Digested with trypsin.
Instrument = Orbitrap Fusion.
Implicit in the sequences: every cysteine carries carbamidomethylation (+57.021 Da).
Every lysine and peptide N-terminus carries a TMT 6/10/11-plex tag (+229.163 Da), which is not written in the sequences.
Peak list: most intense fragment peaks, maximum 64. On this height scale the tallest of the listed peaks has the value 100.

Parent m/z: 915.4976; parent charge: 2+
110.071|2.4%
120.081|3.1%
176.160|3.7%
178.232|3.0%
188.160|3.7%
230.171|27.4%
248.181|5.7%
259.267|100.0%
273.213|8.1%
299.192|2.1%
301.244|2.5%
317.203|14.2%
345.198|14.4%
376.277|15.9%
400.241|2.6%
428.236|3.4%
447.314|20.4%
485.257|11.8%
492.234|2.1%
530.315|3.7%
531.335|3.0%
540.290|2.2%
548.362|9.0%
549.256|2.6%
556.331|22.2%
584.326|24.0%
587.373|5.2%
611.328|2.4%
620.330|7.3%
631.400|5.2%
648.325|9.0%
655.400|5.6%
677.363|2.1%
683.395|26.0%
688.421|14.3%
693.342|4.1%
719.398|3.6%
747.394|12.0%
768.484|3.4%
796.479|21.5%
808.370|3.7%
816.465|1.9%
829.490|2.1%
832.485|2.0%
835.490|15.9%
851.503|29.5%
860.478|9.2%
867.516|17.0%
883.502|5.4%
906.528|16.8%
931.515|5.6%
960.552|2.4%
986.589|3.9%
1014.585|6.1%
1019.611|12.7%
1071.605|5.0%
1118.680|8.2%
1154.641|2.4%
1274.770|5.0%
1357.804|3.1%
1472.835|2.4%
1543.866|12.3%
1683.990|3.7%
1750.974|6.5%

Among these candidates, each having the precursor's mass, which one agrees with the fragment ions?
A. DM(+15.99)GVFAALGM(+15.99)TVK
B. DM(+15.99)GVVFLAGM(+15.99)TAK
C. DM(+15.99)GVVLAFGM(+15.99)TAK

Option: C; peptide: DM(+15.99)GVVLAFGM(+15.99)TAK.

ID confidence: 99%
Ions assigned:
immonium F: 120.08
cleaved tag: 230.17
a(1): 317.20
b(1): 345.20
y(1): 376.28
b(2)-64: 428.24
y(2): 447.31
b(3)-64: 485.26
b(2): 492.23
y(3)-17: 531.34
y(3): 548.36
b(3): 549.26
b(4)-64: 584.33
a(4): 620.33
y(4)-64: 631.40
b(4): 648.33
b(5)-64: 683.40
y(5)-64: 688.42
a(5): 719.40
b(5): 747.39
b(6)-64: 796.48
a(6): 832.49
y(6)-64: 835.49
b(6): 860.48
b(7)-64: 867.52
parent-64^2: 883.50
y(7)-64: 906.53
b(7): 931.52
b(8)-64: 1014.59
y(8)-64: 1019.61
b(9)-64: 1071.61
y(9)-64: 1118.68
y(11)-64: 1274.77